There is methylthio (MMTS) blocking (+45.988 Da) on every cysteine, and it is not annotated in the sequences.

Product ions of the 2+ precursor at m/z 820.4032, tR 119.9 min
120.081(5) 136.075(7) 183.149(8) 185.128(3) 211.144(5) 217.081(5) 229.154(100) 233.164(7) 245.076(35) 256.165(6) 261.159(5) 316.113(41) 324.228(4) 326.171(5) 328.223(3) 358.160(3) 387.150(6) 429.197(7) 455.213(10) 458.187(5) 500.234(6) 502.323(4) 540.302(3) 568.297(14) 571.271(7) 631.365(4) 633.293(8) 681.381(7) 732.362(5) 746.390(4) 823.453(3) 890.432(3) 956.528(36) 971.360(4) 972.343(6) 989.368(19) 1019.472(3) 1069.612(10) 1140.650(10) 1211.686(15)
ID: VTEEDEDGNPLLVPL (possible, 60%); anything else (possible, 40%)
Peak assignments: y2-H2O (211.144) | y2 (229.154) | PLL internal (324.228) | y3 (328.223) | b9-H2O (971.360) | b9-NH3 (972.343) | b9 (989.368)

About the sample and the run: Sample organism: Marchantia polymorpha. Enzymatic digestion was performed using trypsin. How were the spectra acquired? On Orbitrap Exploris 480, using HCD.